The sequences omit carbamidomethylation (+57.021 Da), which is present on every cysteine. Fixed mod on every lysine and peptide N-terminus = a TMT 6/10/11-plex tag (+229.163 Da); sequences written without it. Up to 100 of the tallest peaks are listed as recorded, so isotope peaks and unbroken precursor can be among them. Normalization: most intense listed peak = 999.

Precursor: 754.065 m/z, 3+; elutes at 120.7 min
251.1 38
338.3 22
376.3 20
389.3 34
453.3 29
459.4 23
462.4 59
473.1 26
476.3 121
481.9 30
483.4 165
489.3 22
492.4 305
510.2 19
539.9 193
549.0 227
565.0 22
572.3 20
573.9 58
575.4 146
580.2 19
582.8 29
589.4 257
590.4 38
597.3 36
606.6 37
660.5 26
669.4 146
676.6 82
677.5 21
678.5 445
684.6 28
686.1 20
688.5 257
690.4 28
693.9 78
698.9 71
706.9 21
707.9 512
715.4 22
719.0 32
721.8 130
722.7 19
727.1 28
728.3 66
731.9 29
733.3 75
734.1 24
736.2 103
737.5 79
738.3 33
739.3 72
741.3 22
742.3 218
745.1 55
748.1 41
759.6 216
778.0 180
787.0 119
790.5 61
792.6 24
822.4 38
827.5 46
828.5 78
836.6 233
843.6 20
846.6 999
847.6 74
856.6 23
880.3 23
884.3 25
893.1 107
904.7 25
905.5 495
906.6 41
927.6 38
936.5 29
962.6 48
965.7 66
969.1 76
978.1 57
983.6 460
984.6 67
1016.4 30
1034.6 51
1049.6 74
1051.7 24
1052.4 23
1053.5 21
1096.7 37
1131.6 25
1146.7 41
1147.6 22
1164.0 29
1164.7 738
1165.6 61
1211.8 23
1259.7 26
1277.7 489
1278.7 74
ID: TMLTNDGSDIHSAVLSTIR [high]
Mods: only the fixed ones | Protein match: Phosphorylase b kinase regulatory subunit alpha, liver isoform (PHKA2, P46019) | Organism: Homo sapiens | Measured neutral mass: 2259.173 Da
Marked peaks: y3+ at 389.3 | y4+ at 476.3 | y5+ at 589.4 | y6+ at 688.5 | y7+ at 759.6 | y8+ at 846.6 | y9+ at 983.6 | y9++ at 492.4 | y10+ at 1096.7 | y10++ at 549.0 | y13++ at 678.5 | y14++ at 736.2 | y16++ at 843.6 | b2+ at 462.4 | b3+ at 575.4 | b4+ at 676.6 | b5+ at 790.5 | b6+ at 905.5 | b7+ at 962.6 | b8+ at 1049.6 | b9+ at 1164.7 | b10+ at 1277.7 | b11++ at 707.9 | b13++ at 787.0 | b14++ at 836.6 | b15++ at 893.1 | y9-H2O++ at 483.4 | y10-H2O++ at 539.9 | y13-H2O++ at 669.4 | b10-H2O+ at 1259.7 | b13-H2O++ at 778.0 | y5+ 13C at 590.4 | b4+ 13C at 677.5 | y8+ 13C at 847.6 | b6+ 13C at 906.6 | y9+ 13C at 984.6 | b9+ 13C at 1165.6 | b10+ 13C at 1278.7

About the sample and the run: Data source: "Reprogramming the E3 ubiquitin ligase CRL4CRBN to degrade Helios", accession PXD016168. Species of origin: Homo sapiens. Sample details: run type: fraction series; strain: Jurkat; material: cells; health: T-cell acute lymphoblastic leukemia cell line; time: 4 hours; tmt channels: vehicle (DMSO) x3, ALV1 1 µM, ALV2 1 µM; fraction: 19. The digesting enzyme was trypsin. Run on Orbitrap Fusion Lumos, fragmented with CID. Fragment tolerance: 0.5 m/z.